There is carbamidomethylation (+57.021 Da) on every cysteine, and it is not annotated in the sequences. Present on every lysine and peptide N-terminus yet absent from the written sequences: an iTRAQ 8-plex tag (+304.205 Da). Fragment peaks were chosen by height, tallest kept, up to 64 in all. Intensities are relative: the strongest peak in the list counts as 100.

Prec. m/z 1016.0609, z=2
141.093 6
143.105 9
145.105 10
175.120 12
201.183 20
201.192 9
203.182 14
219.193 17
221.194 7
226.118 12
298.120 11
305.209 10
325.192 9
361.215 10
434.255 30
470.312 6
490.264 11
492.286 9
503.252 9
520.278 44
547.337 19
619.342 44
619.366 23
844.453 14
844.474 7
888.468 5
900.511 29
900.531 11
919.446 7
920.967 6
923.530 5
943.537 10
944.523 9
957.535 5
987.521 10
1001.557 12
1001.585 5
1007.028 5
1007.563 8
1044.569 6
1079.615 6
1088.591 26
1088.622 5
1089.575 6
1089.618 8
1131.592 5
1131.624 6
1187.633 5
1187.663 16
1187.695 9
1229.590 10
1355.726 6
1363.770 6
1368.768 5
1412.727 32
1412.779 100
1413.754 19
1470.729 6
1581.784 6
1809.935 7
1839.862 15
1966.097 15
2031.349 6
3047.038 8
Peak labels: 175.120 y1 +R, 987.521 y8, 434.255 b1 +E, 470.312 y4-64, 923.530 y8-64, 1079.615 y10-64, 1363.770 y13-64, 1007.563 p-17^2
Best match: EVAGQVGVPLQDLM[Oxidation]VR [possible] or ELEPITTSQALQIAGR [unlikely]
The evidence is split between these peptides.
Measured neutral mass: 2030.107 Da

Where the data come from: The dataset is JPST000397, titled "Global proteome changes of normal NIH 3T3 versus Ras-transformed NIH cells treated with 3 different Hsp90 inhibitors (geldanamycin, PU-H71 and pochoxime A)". In terms of species, the sample is from Mus musculus. Recorded for this sample: material: cultured fibroblast cells; time: 24 h treatment; medium: DMEM with 10% fetal bovine serum; mixed in run: normal NIH-3T3 and Ras-transformed NIH-3T3 cells treated with vehicle (DMSO), geldanamycin, PU-H71 or pochoxime A. Enzyme: trypsin. The mass spectrometer was TripleTOF 5600.